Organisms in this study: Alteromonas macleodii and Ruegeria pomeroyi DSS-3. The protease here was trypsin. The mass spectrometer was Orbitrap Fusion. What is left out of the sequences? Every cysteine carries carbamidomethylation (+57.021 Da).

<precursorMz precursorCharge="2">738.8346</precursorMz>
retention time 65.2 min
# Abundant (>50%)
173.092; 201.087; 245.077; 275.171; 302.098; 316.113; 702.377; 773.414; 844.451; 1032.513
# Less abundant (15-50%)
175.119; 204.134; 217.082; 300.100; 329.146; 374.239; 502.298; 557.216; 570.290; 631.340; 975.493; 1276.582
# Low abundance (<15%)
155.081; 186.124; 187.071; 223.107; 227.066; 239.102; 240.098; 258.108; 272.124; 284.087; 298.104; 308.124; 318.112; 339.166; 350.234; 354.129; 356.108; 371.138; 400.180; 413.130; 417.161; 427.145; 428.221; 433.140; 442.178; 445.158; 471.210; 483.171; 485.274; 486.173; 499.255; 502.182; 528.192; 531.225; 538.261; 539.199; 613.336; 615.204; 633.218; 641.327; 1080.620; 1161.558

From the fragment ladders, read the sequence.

The precursor ion (m/z 738.8346, charge 2+) has a neutral mass of 1475.655 Da.

Starting from water plus a proton (19.018), the y series reads from the C-terminus:
y2 204.134: +185.116 = a mass that would fit G + K
y3 275.171: +71.037 = A
y4 374.239: +99.068 = V
y5 502.298: +128.059 = Q
y6 631.340: +129.042 = E
y7 702.377: +71.037 = A
y8 773.414: +71.037 = A
y9 844.451: +71.037 = A
y10 975.493: +131.042 = M
y11 1032.513: +57.020 = G
y12 1161.558: +129.045 = E
y13 1276.582: +115.024 = D
From the final y ion to the full peptide (MH+): 200.08 = a mass that would fit A + E

b series read N-terminus first; origin at a proton (1.007):
b2 201.087: +200.080 = a mass that would fit A + E
b3 316.113: +115.026 = D
b4 445.158: +129.045 = E
b5 502.182: +57.024 = G
b6 633.218: +131.036 = M

From these steps alone: {200.080}DEGMAAAEQVA{185.116}.

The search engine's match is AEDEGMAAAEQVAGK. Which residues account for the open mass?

200.080 = AE (calculated 200.080)
185.116 = GK (calculated 185.116)
Whole peptide: calculated 1475.656 Da, measured 1475.655.

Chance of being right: 0.99
Peak annotations:
844.45  y9
773.41  y8
201.09  b2
275.17  y3
316.11  b3
702.38  y7
245.08  int. ED
302.10  int. DEG
173.09  a2
1032.51  y11
204.13  y2
374.24  y4
631.34  y6
975.49  y10
502.30  y5
1276.58  y13
329.15  int. AEQ
300.10  int. EGM-H2O
217.08  int. ED-CO
227.07  int. ED-H2O
400.18  int. AAEQ
258.11  int. EQ
485.27  y5-NH3
1161.56  y12
187.07  int. EG
298.10  b3-H2O
445.16  b4
284.09  int. DEG-H2O
615.20  b6-H2O
240.10  int. EQ-H2O
633.22  b6
433.14  int. DEGM
613.34  y6-H2O
186.12  y2-H2O
427.15  b4-H2O
318.11  int. EGM
417.16  a4
502.18  b5
272.12  int. AAE